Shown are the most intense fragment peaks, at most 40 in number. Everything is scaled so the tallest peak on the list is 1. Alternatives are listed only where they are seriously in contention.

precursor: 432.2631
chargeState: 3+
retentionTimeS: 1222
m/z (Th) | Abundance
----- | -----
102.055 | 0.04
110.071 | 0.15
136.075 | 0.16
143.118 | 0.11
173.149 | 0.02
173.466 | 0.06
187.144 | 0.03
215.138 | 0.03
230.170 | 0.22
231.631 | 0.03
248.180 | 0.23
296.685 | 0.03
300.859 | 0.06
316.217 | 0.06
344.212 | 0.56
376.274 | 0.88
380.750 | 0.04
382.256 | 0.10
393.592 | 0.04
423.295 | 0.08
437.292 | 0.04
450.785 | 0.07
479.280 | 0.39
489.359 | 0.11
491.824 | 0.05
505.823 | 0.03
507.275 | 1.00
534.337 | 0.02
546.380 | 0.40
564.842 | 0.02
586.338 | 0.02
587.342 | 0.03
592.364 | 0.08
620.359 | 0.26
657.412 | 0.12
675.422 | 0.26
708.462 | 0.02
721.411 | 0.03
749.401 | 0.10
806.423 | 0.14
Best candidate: (+229.16)-NYIEGIK(+229.16) (confidence 99%)
Elemental formula: C54[13C]8H101N11[15N]2O16
Calculated mass: 1293.7698 Da
Precursor error: -1.8 ppm
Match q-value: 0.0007
Organism: Chaetomium thermophilum
Order not shown by the fragments: none
Ions assigned:
b2 507.275
y1 376.274
b1 344.212
y3 546.380
a2 479.280
y4 675.422
b3 620.359
whole tag 230.170
imm. Y 136.075
b5 806.423
y4-H2O 657.412
y2 489.359
b4 749.401
a3 592.364
a1 316.217
imm. E 102.055
a4 721.411

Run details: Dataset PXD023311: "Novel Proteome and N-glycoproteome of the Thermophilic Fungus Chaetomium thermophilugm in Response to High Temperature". Organism: Thermochaetoides thermophila. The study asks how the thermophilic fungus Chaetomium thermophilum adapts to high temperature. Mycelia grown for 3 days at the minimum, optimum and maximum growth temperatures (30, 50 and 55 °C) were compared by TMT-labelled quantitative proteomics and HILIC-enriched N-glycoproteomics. Experimental condition: strain: CGMCC 3.17990; material: mycelium; medium: CCM medium; time: 3 days growth; temperature: 30, 50 and 55 °C mixed in one TMT set; fraction: 8. The sample was digested using trypsin. These are HCD spectra acquired on Q Exactive Plus.